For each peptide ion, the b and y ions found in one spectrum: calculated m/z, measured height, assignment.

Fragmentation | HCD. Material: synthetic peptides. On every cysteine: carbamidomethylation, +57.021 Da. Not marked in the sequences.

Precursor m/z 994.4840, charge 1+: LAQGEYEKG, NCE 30
185.128	18 b2,
204.134	59 y2,
313.187	29 b3,
333.177	22 y3,
370.208	21 b4,
496.240	100 y4,
499.251	58 b5,
625.283	24 y5,
662.314	34 b6,
682.304	71 y6,
791.357	24 b7,
810.363	30 y7,
881.400	24 y8,
919.452	21 b8

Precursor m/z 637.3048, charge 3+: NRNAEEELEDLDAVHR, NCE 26
175.119	19 y1,
312.178	19 y2,
355.701	19 y6(2+),
411.246	19 y3,
413.214	12 y7(2+),
422.183	25 b7(2+),
477.736	19 y8(2+),
478.725	19 b8(2+),
482.283	19 y4,
534.278	19 y9(2+),
543.247	12 b9(2+),
585.274	19 b5,
597.310	81 y5,
600.760	31 b10(2+),
710.394	31 y6,
714.317	25 b6,
714.815	12 b12(2+),
825.421	62 y7,
843.359	100 b7,
868.398	12 b15(2+),
954.464	50 y8,
956.443	31 b8,
1067.548	12 y9,
1085.486	6 b9,
1200.513	25 b10

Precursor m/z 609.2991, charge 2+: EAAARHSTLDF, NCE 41
166.086	66 y1,
201.087	39 b2,
272.124	57 b3,
281.113	27 y2,
318.664	58 b6(2+),
343.161	16 b4,
362.180	39 b7(2+),
412.704	11 b8(2+),
499.262	100 b5,
636.321	38 b6,
723.353	11 b7,
824.401	12 b8,
946.474	8 y8,
1017.511	8 y9,
1052.512	9 b10

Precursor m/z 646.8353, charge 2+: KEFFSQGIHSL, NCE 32
110.071	100 H immonium,
132.102	17 y1,
219.134	18 y2,
258.145	21 b2,
356.193	96 y3,
405.213	20 b3,
526.298	28 y5,
537.772	59 b9(2+),
552.282	11 b4,
581.288	50 b10(2+),
654.357	11 y6,
741.389	57 y7,
767.372	7 b6,
888.457	46 y8,
937.478	92 b8,
1035.526	83 y9,
1074.537	14 b9,
1164.568	54 y10

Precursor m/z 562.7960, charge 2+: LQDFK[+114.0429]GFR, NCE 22
175.119	6 y1,
242.150	42 b2,
322.187	4 y2,
357.177	12 b3,
379.209	15 y3,
442.225	3 y6(2+),
504.245	2 b4,
506.254	22 y7(2+),
621.347	8 y4,
746.383	10 b5,
768.415	14 y5,
883.442	100 y6,
950.473	5 b7,
1011.501	5 y7

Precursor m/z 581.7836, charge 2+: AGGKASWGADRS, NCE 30
106.050	1 y1,
129.066	3 b2,
186.087	2 b3,
262.151	17 y2,
314.182	25 b4,
377.178	4 y3,
385.219	37 b5,
448.215	7 y4,
472.251	16 b6,
489.244	21 y9(2+),
505.237	43 y5,
517.754	25 y10(2+),
529.262	10 b11(2+),
546.265	29 y11(2+),
658.331	8 b7,
691.316	37 y6,
715.352	2 b8,
778.348	78 y7,
786.389	2 b9,
849.385	100 y8,
901.416	3 b10,
977.480	5 y9,
1034.501	4 y10